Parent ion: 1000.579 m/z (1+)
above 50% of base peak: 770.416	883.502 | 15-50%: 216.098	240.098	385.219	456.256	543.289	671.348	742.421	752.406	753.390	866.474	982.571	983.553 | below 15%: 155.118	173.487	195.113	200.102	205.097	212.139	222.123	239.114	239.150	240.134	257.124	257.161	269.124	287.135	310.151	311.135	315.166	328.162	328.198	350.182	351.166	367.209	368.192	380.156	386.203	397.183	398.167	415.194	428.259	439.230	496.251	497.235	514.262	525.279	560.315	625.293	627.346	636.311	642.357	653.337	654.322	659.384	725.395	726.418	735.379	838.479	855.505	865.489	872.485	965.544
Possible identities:
1. KQQASQVLV, 0.99
Elemental formula: C43H77N13O14
Calculated monoisotopic mass: 999.5713 Da
Explained intensity: 67%
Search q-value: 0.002
Protein: Vitamin K-dependent protein S (PROS1, P07225)
Precursor neutral mass: 999.572 Da
Order not fixed by the main ion series: none
Peak annotations: 200.10: QA internal, 216.10: SQ internal, 257.12: QQ internal, 257.16: b2, 269.12: QAS-18 internal, 287.14: QAS internal, 315.17: SQV internal, 328.16: QQA internal, 385.22: b3, 386.20: ASQV internal, 415.19: QQAS internal, 428.26: a4, 439.23: b4-17, 456.26: b4, 525.28: b5-18, 543.29: b5, 653.34: b6-18, 654.32: b6-17, 671.35: b6, 726.42: y7-18, 742.42: a7, 752.41: b7-18, 753.39: b7-17, 770.42: b7, 855.51: a8, 865.49: b8-18, 866.47: b8-17, 872.49: y8, 883.50: b8, 982.57: prec-18, 983.55: prec-17

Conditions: Origin (species): Homo sapiens. Experimental condition: run type: fraction series; strain: SK-N-MC expressing HLA-A*02:01; material: cells; health: Ewing sarcoma; treatment: untreated; extract: HLA class I peptides (bb7.2 immunoprecipitation); fraction: 4. Undigested sample; no protease applied. For these measurements the instrument was Orbitrap Fusion.